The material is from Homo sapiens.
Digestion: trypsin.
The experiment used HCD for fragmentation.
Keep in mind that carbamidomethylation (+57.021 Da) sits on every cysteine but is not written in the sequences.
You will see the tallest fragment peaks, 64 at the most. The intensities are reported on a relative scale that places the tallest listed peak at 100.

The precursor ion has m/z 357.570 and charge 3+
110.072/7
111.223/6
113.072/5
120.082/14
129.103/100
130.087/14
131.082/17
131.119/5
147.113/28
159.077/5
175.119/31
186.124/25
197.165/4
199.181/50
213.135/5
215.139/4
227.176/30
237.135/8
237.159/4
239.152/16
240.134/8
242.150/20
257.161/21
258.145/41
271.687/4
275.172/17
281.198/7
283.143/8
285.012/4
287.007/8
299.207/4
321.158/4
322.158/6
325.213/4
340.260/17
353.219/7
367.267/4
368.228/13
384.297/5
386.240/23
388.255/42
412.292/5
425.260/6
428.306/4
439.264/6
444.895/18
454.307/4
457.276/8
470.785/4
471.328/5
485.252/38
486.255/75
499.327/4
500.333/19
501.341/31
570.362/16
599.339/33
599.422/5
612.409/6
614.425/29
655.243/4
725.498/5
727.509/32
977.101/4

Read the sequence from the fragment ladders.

A precursor at m/z 357.570 with charge 3+ means a neutral mass of 1069.688 Da.

y-ion ladder, read starting at the C-terminus, from H2O plus a proton (19.018):
y1 147.113: +128.095 = K
y2 275.172: +128.059 = Q
y3 388.255: +113.083 = L/I
y4 501.341: +113.086 = L/I
y5 614.425: +113.084 = L/I
y6 727.509: +113.084 = L/I
Going from the last y ion to the whole peptide (MH+): 343.19 = residues not identified by this step

b ladder from the N-terminus, baseline proton = 1.007:
b2 159.077: +158.070 = perhaps A + S, or G + T (order unknown)
b? 457.276: +298.199 = residues not identified by this step
b? 570.362: +113.086 = L/I

Joining the ladders at b 159.077 and y 727.509: 185.12 = perhaps G + K (order unknown)

Reading, N- to C-terminus: [158.070 Da][185.12 Da]LLLLQK (unresolved stretches are given as masses). Leu and Ile weigh the same, so both are written L.

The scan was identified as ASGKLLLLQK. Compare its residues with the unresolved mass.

AS accounts for the 158.070 gap (calc. 158.069).
GK accounts for the 185.12 gap (calc. 185.116).
Peptide mass: 1069.686 Da (calculated).

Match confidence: confident
Peak labels:
| m/z | ion |
|---|---|
| 129.103 | y1-18 |
| 130.087 | y1-17 |
| 131.082 | a2 |
| 147.113 | y1 |
| 159.077 | b2 |
| 257.161 | y2-18 |
| 258.145 | y2-17 |
| 275.172 | y2 |
| 299.207 | internal GKL |
| 340.260 | internal LLL |
| 386.240 | internal SGKL |
| 388.255 | y3 |
| 412.292 | internal GKLL |
| 428.306 | y7^2 |
| 439.264 | b5-18 |
| 457.276 | b5 |
| 500.333 | y9^2 |
| 501.341 | y4 |
| 570.362 | b6 |
| 614.425 | y5 |
| 727.509 | y6 |